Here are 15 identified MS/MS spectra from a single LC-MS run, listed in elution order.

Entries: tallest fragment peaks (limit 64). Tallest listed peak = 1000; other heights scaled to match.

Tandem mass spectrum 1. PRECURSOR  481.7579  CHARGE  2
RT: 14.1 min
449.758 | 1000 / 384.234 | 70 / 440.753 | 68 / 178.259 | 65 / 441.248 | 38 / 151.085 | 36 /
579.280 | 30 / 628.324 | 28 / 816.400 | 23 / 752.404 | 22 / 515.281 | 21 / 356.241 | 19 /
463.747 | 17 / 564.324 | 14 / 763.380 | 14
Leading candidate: RGAVPM(+15.99)STK [90%]
Elemental formula: C39H71N13O13S | Monoisotopic mass: 961.5015 Da | Error: -0.3 ppm
Peak labels:
356.241	a4
384.234	b4
449.758	precursor-CH4SO^2
515.281	y5-CH4SO
564.324	b6-CH4SO
579.280	y5
628.324	b6
752.404	b8-CH4SO
816.400	b8

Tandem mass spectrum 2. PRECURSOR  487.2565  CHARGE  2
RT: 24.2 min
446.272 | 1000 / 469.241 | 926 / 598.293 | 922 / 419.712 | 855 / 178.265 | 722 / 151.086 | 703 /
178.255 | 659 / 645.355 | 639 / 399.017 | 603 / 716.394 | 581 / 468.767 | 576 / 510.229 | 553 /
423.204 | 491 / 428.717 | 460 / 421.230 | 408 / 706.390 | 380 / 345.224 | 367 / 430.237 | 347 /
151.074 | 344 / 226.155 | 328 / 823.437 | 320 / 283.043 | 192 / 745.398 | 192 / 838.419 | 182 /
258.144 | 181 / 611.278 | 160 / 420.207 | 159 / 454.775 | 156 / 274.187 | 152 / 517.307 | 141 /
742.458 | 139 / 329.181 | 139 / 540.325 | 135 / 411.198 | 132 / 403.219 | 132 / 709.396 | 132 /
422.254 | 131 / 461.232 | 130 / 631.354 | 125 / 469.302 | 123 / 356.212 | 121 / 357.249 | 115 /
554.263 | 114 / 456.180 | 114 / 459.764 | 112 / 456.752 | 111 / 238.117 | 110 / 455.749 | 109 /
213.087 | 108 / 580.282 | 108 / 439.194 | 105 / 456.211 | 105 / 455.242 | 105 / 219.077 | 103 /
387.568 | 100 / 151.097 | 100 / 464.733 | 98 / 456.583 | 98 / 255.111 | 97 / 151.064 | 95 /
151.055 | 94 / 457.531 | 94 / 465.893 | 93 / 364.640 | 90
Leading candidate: EVNNATARV [99%]
Elemental formula: C39H68N14O15 | Monoisotopic mass: 972.4989 Da | Error: -0.4 ppm
Peak labels:
274.187	y2
345.224	y3
419.712	b8-H2O^2
420.207	b8-NH3^2
428.717	b8^2
439.194	b4-H2O
446.272	y4
510.229	b5-H2O
517.307	y5
611.278	b6-H2O
631.354	y6
745.398	y7
838.419	b8-H2O

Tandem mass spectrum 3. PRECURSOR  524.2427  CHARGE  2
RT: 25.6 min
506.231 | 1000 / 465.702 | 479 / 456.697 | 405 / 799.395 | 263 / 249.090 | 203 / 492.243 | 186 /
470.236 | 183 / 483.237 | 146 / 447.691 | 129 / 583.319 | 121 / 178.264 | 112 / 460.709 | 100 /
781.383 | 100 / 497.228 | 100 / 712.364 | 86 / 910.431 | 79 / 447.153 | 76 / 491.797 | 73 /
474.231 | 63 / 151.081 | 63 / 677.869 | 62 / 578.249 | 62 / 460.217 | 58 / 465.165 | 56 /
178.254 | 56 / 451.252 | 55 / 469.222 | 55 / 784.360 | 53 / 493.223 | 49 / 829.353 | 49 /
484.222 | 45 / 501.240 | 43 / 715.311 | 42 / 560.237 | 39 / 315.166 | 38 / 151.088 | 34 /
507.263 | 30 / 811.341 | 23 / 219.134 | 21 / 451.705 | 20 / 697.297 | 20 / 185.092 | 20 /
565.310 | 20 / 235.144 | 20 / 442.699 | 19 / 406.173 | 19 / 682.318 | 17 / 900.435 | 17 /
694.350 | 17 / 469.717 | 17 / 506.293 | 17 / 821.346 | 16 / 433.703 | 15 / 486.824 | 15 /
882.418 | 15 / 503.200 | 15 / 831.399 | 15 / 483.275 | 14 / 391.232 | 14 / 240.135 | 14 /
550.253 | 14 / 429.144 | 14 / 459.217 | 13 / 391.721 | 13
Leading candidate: M(+15.99)TSEIHNTV [99%]
Elemental formula: C42H70N12O17S | Monoisotopic mass: 1046.4703 Da | Error: +0.6 ppm
Peak labels:
185.092	b2-CH4SO
219.134	y2
249.090	b2
315.166	y3-H2O
406.173	b7-H2O^2
447.153	b4-H2O
456.697	b8-H2O^2
465.165	b4
465.702	b8^2
470.236	y4
492.243	precursor-CH4SO^2
550.253	a5
560.237	b5-H2O
565.310	y5-H2O
578.249	b5
583.319	y5
694.350	y6-H2O
697.297	b6-H2O
712.364	y6
715.311	b6
781.383	y7-H2O
799.395	y7
811.341	b7-H2O
829.353	b7
900.435	y8

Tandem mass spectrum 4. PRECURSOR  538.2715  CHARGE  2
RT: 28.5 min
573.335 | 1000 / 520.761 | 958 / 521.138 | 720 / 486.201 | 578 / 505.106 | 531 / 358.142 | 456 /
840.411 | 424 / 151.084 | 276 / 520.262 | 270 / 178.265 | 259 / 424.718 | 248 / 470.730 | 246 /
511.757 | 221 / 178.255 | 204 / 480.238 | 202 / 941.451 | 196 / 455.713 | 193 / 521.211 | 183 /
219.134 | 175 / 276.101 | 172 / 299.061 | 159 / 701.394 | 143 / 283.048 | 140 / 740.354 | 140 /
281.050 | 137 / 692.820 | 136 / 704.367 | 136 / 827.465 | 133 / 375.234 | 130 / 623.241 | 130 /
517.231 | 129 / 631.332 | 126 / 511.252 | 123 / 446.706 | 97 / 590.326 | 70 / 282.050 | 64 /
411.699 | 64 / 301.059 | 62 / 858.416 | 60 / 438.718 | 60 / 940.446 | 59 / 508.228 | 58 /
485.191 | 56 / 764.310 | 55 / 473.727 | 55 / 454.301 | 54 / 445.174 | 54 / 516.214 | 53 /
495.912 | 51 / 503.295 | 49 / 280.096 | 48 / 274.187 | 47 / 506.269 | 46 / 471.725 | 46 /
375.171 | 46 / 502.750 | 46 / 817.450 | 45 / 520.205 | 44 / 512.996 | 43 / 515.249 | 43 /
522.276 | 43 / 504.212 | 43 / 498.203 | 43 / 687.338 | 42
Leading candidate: EELNSTQRV [90%]
Elemental formula: C43H74N14O18 | Monoisotopic mass: 1074.5306 Da | Error: -2.0 ppm
Peak labels:
274.187	y2
470.730	b8-H2O^2
503.295	y4
590.326	y5
687.338	y6-NH3
704.367	y6
817.450	y7
940.446	b8-H2O

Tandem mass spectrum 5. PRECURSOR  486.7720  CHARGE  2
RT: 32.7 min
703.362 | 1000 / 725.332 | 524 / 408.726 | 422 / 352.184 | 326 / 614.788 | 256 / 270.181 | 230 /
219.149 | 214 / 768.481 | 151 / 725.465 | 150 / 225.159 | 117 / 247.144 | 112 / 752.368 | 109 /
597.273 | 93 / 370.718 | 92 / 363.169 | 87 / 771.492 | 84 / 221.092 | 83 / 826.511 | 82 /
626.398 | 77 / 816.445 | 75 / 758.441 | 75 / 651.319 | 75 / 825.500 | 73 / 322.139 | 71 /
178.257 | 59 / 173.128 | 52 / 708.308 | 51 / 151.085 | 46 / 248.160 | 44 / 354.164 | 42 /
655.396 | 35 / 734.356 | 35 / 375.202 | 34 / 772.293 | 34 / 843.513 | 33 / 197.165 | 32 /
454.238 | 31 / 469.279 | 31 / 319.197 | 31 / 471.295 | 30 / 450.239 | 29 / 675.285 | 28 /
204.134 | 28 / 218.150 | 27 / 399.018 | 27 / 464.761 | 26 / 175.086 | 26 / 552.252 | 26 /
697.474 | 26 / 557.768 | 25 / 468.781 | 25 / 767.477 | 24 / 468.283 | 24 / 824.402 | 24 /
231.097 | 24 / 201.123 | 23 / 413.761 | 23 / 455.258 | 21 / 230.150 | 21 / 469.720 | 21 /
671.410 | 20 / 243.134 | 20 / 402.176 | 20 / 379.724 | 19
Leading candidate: GVLPASEATK [90%]
Elemental formula: C42H73N11O15 | Monoisotopic mass: 971.5288 Da | Error: +0.7 ppm
Peak labels:
230.150	y2-H2O
248.160	y2
270.181	b3
319.197	y3
352.184	y7^2
408.726	y8^2
703.362	y7
816.445	y8
Further peaks fit a co-eluting peptide: FVQM(+15.99)MTAK, 2+, precursor 486.24. Ions: y2 218.150, b2 247.144, b3 375.202, y4 450.239, y5 597.273, y6 725.332, y7 824.402

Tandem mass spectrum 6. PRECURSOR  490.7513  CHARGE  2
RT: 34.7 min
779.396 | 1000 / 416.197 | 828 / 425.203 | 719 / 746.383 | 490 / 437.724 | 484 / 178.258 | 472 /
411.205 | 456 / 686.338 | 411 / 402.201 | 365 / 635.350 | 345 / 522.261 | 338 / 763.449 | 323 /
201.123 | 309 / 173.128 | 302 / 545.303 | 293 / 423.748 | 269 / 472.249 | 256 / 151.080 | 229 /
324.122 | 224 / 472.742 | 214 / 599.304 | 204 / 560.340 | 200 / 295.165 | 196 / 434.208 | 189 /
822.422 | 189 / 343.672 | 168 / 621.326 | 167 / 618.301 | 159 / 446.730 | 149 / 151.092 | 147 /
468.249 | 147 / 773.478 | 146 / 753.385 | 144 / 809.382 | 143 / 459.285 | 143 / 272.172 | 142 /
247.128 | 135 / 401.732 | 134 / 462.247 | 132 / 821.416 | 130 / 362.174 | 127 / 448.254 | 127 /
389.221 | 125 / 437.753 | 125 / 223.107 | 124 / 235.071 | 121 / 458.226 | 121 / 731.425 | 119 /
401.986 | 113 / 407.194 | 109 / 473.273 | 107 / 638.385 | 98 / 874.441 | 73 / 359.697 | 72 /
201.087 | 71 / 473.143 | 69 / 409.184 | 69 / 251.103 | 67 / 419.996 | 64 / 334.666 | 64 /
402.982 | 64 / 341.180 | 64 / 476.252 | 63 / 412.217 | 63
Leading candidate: SAFRHSYL [95%]
Elemental formula: C45H65N13O12 | Monoisotopic mass: 979.4876 Da | Error: +0.5 ppm
Peak labels:
295.165	y2
334.666	b6-H2O^2
343.672	b6^2
416.197	b7-H2O^2
425.203	b7^2
462.247	b4
599.304	b5
686.338	b6
822.422	y6

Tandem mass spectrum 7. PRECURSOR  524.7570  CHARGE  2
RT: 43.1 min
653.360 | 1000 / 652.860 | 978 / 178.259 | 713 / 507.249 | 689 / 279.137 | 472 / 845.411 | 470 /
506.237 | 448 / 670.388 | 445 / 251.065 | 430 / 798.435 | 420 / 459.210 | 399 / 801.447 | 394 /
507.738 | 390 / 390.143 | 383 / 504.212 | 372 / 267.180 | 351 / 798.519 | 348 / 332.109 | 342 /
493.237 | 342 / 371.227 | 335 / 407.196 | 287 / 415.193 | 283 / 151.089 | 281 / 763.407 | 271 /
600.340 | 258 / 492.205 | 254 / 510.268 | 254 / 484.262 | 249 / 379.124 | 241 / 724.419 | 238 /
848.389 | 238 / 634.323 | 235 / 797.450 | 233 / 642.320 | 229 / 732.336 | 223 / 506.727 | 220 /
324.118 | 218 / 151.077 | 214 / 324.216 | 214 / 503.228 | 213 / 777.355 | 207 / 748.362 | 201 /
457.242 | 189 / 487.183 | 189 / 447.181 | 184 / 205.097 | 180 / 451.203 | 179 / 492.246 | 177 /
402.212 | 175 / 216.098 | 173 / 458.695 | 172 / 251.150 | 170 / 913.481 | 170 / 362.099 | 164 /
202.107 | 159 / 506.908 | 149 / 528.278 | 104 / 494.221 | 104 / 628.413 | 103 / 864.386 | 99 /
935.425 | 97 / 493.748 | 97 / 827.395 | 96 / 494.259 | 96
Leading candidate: NTAQINQM(+15.99)L [90%]
Elemental formula: C42H73N13O16S | Monoisotopic mass: 1047.5019 Da | Error: -2.3 ppm
Peak labels:
216.098	b2
279.137	y2
407.196	y3
415.193	b4
457.242	y4-CH4SO
503.228	y4-H2O
504.212	y4-NH3
510.268	b5-H2O
528.278	b5
634.323	y5
642.320	b6

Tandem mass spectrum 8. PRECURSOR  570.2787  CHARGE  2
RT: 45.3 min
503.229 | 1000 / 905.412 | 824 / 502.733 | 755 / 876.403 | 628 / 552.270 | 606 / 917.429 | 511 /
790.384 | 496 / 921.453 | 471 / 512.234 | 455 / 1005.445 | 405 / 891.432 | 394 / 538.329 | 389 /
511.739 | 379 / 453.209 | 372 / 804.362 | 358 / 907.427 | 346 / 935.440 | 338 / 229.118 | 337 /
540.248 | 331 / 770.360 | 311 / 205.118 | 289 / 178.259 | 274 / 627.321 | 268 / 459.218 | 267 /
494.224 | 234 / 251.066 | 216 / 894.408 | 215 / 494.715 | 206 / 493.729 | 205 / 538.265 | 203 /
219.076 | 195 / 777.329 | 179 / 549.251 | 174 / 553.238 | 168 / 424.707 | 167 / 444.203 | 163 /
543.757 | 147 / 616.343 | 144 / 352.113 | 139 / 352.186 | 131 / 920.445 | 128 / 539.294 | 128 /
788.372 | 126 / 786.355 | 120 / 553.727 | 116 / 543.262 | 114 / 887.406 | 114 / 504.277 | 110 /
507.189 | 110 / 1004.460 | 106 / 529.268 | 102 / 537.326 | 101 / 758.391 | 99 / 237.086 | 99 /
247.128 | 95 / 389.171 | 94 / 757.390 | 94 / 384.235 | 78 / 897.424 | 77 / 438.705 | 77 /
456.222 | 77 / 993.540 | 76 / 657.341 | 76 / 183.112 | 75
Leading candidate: EIM(+15.99)RNQFSV [99%]
Elemental formula: C48H78N14O16S | Monoisotopic mass: 1138.5441 Da | Error: -1.1 ppm
Peak labels:
205.118	y2
352.186	y3
459.218	b7-H2O^2
502.733	b8-H2O^2
503.229	b8-NH3^2
511.739	b8^2
770.360	b6-H2O
788.372	b6
897.424	y7
917.429	b7-H2O
935.440	b7
1004.460	b8-H2O
1005.445	b8-NH3

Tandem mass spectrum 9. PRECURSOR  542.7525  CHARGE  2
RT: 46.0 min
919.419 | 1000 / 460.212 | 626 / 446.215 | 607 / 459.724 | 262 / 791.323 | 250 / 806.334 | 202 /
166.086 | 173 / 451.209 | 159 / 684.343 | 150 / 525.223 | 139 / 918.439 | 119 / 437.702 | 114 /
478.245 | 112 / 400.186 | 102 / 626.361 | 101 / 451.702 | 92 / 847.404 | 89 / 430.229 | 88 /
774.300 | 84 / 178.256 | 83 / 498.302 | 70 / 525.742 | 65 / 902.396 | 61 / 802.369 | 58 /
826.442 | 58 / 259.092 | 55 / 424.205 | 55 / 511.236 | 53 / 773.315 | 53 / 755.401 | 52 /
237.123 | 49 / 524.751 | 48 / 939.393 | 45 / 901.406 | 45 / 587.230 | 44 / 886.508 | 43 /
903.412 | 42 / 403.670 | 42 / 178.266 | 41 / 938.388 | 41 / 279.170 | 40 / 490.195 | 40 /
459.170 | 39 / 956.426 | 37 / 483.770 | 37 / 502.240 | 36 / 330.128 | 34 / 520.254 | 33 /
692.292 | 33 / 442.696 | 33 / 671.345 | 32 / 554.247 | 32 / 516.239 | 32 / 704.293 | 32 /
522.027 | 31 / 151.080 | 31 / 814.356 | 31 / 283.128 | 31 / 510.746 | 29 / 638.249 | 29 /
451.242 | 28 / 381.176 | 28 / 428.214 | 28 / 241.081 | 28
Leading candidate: KTAEDM(+15.99)NLF [99%]
Elemental formula: C46H73N11O17S | Monoisotopic mass: 1083.4907 Da | Error: -0.2 ppm
Peak labels:
166.086	y1
279.170	y2
403.670	b7^2
430.229	b4
451.209	b8-H2O^2
451.702	b8-NH3^2
460.212	b8^2
490.195	internal DM(+15.99)NL
638.249	y5-NH3
692.292	b6
806.334	b7
901.406	b8-H2O
902.396	b8-NH3
919.419	b8
938.388	y8-H2O
939.393	y8-H2O+i
Further peaks fit a co-eluting peptide: RENNAVYAF, 2+, precursor 542.26. Ions: y2 237.123, y3 400.186, b6 684.343, b7 847.404, b8 918.439

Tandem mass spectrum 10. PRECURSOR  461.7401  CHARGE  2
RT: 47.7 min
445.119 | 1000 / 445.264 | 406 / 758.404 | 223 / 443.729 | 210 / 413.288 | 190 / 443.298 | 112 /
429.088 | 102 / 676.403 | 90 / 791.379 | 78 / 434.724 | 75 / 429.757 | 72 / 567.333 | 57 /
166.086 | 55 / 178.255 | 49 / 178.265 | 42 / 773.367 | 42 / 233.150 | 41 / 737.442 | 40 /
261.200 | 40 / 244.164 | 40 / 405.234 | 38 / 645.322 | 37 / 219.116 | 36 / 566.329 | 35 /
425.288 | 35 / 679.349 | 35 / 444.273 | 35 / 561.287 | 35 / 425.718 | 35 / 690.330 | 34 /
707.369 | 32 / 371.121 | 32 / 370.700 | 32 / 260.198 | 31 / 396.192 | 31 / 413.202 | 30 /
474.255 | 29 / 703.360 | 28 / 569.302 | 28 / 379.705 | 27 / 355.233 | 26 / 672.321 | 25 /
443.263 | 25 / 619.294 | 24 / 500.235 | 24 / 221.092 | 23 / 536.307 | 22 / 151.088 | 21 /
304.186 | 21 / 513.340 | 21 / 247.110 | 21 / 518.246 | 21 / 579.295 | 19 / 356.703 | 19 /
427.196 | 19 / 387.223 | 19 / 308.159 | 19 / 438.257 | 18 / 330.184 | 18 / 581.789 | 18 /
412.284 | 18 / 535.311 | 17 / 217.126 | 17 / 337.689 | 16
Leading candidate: ETISSTATL [90%]
Elemental formula: C38H67N9O17 | Monoisotopic mass: 921.4655 Da | Error: +0.2 ppm
Peak labels:
233.150	y2
304.186	y3
387.223	y4-H2O
405.234	y4
413.202	b4-H2O
474.255	y5-H2O
500.235	b5-H2O
518.246	b5
561.287	y6-H2O
579.295	y6
619.294	b6
672.321	b7-H2O
690.330	b7
773.367	b8-H2O
791.379	b8

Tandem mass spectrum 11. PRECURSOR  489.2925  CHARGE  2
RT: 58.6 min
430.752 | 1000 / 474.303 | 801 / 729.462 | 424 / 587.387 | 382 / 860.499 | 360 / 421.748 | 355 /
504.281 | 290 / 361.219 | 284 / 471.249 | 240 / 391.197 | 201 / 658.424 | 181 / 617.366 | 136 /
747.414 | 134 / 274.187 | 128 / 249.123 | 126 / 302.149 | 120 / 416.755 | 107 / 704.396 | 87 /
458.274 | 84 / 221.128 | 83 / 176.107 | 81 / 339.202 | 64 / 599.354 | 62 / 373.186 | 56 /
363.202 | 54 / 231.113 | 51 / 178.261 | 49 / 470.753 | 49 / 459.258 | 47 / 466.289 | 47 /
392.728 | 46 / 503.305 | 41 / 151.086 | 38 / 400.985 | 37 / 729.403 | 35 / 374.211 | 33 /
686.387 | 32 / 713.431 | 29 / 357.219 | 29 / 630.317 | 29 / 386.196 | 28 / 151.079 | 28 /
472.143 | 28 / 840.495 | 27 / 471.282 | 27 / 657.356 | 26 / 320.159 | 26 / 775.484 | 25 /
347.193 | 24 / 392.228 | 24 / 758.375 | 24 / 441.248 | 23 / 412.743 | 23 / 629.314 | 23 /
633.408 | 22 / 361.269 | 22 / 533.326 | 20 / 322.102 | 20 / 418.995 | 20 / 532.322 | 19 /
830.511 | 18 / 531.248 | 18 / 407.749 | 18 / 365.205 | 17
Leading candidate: FTAAIISRV [99%]
Elemental formula: C45H76N12O12 | Monoisotopic mass: 976.5706 Da | Error: -0.1 ppm
Peak labels:
221.128	a2
231.113	b2-H2O
249.123	b2
274.187	y2
302.149	b3-H2O
320.159	b3
361.219	y3
363.202	a4
373.186	b4-H2O
391.197	b4
421.748	b8-H2O^2
430.752	b8^2
474.303	y4
504.281	b5
587.387	y5
599.354	b6-H2O
617.366	b6
658.424	y6
686.387	b7-H2O
704.396	b7
729.462	y7
830.511	y8
860.499	b8

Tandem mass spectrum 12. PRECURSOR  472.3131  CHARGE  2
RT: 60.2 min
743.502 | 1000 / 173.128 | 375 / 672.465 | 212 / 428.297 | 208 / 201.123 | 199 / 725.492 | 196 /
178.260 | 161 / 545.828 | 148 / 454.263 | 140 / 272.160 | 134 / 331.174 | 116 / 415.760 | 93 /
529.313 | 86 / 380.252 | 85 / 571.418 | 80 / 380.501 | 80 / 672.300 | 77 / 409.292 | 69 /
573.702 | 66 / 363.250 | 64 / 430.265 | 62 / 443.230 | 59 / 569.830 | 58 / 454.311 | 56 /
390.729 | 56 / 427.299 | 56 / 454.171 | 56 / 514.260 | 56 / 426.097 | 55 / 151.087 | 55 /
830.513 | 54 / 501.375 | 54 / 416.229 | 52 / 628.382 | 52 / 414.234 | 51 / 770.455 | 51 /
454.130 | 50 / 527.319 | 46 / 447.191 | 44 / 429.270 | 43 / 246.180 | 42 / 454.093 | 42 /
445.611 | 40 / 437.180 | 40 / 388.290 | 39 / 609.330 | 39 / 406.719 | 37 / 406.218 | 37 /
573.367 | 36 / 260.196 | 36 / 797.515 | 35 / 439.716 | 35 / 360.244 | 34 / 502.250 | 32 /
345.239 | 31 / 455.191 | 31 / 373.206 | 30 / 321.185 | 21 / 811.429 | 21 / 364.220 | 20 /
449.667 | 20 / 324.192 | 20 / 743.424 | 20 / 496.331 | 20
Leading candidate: SLATVILVK [99%]
Elemental formula: C44H82N10O12 | Monoisotopic mass: 942.6114 Da | Error: +0.3 ppm
Peak labels:
173.128	a2
201.123	b2
246.180	y2
272.160	b3
363.250	y7-H2O^2
373.206	b4
454.263	b5-H2O
571.418	y5
672.465	y6
725.492	y7-H2O
743.502	y7
797.515	b8

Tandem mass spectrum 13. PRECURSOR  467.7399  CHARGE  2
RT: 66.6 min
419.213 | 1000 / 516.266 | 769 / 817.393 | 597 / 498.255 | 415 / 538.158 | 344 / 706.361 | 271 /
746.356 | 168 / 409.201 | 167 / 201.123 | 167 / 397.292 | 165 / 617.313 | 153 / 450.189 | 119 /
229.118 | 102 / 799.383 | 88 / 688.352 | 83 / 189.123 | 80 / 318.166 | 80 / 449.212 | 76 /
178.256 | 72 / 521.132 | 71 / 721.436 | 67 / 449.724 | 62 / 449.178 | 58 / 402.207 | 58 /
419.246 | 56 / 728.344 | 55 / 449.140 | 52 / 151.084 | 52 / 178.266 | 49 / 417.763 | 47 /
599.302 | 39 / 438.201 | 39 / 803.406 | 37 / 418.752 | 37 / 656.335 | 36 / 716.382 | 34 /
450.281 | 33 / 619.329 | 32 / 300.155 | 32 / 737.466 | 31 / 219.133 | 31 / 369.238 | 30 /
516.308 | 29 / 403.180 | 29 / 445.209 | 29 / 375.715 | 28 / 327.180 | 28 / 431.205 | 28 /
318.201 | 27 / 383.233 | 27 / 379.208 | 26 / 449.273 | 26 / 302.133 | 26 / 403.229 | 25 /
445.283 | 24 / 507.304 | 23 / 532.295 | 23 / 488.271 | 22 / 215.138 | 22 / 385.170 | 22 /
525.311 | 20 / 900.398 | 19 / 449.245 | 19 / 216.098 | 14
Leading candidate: DISSITEAV [99%]
Elemental formula: C39H67N9O17 | Monoisotopic mass: 933.4655 Da | Error: -0.3 ppm
Peak labels:
189.123	y2
201.123	a2
215.138	internal IT
229.118	b2
300.155	y3-H2O
302.133	internal TEA
318.166	y3
385.170	b4-H2O
403.180	b4
419.213	y4
488.271	a5
498.255	b5-H2O
516.266	b5
532.295	y5
599.302	b6-H2O
617.313	b6
619.329	y6
688.352	y7-H2O
706.361	y7
728.344	b7-H2O
746.356	b7
799.383	b8-H2O
817.393	b8

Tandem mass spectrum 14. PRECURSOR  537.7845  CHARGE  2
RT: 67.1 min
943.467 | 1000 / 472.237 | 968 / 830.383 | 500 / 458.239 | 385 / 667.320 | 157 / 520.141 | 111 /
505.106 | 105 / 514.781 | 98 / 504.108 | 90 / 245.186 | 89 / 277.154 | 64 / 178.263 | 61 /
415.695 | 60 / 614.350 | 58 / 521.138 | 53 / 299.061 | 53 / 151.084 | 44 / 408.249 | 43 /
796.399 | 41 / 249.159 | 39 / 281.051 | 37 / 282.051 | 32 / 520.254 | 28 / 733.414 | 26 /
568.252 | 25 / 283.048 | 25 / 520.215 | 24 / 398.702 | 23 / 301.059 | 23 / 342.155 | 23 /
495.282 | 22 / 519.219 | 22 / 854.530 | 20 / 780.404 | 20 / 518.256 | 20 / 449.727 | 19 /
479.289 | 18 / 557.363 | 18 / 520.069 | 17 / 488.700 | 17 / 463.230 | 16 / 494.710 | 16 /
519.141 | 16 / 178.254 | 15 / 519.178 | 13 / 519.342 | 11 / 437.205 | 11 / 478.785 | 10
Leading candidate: FGHPEVYIL [99%]
Elemental formula: C53H75N11O13 | Monoisotopic mass: 1073.5546 Da | Error: -0.1 ppm
Peak labels:
245.186	y2
249.159	internal YI-CO
277.154	internal YI
342.155	b3
408.249	y3
415.695	b7^2
463.230	b8-H2O^2
472.237	b8^2
568.252	b5
667.320	b6
733.414	y6
830.383	b7
943.467	b8

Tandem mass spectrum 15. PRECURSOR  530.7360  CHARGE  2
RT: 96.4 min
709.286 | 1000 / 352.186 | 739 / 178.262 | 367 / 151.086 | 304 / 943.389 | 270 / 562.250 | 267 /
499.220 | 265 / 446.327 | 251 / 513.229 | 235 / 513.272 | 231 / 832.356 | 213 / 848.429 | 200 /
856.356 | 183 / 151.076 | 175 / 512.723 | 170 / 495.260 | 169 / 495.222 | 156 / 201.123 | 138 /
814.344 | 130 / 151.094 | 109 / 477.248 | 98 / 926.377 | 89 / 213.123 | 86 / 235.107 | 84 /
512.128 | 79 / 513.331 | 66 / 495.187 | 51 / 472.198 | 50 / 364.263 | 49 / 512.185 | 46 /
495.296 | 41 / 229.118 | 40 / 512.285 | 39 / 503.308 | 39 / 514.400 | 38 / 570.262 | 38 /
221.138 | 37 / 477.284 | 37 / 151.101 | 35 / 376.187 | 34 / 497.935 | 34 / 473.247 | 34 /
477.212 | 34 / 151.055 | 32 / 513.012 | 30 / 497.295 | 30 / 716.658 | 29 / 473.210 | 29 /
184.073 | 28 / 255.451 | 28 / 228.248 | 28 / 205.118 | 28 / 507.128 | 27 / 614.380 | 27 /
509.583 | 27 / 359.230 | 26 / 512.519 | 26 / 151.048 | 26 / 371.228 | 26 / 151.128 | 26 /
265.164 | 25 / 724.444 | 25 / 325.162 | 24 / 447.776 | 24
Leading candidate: DIFDAM(+15.99)FSV [99%]
Elemental formula: C48H69N9O16S | Monoisotopic mass: 1059.4583 Da | Error: -0.8 ppm
Peak labels:
201.123	a2
205.118	y2
229.118	b2
235.107	internal FS
352.186	y3
376.187	b3
499.220	y4
562.250	b5
570.262	y5
709.286	b6
814.344	y7-H2O
832.356	y7
856.356	b7
943.389	b8

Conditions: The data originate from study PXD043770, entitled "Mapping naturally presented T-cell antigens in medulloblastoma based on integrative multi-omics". Material from Homo sapiens was analysed. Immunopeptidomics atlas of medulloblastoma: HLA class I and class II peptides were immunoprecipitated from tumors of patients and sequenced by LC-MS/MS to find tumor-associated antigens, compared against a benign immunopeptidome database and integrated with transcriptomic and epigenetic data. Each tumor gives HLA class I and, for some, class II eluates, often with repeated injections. Recorded for this sample: material: brain tumor tissue; clinical group: medulloblastoma; extract: HLA class I immunoprecipitation (W6/32). The workflow contained no protease digestion step. MS instrument: Orbitrap Fusion Lumos | fragmentation: CID.